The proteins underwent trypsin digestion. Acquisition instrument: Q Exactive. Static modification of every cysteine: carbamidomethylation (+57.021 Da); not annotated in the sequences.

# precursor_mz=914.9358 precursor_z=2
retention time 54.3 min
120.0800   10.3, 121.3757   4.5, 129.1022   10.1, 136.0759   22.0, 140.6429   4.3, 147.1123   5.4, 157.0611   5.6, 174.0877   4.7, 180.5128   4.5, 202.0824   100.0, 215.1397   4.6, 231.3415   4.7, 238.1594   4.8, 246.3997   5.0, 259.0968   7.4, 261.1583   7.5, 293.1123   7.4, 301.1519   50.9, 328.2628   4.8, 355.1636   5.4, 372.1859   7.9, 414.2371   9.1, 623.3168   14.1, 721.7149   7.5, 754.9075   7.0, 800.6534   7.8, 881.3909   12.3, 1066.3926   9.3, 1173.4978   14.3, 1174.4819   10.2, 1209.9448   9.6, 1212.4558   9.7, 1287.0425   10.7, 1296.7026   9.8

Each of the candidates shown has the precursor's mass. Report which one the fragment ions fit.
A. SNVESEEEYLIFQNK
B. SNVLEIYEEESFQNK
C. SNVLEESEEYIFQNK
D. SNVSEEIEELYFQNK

SNVLEIYEEESFQNK, labeled B. How many b and y ions match? 4 for A, 8 for B, 5 for C and 4 for D.

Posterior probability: 0.99
Explained peaks:
- y1, 147.11
- y2, 261.16
- y5, 623.32
- y7, 881.39
- y9, 1173.50
- b2, 202.08
- b3, 301.15
- b4, 414.24
- y1-H2O, 129.10
- y3-NH3, 372.19
- a2, 174.09
- int YE, 293.11
- imm. F, 120.08
- imm. Y, 136.08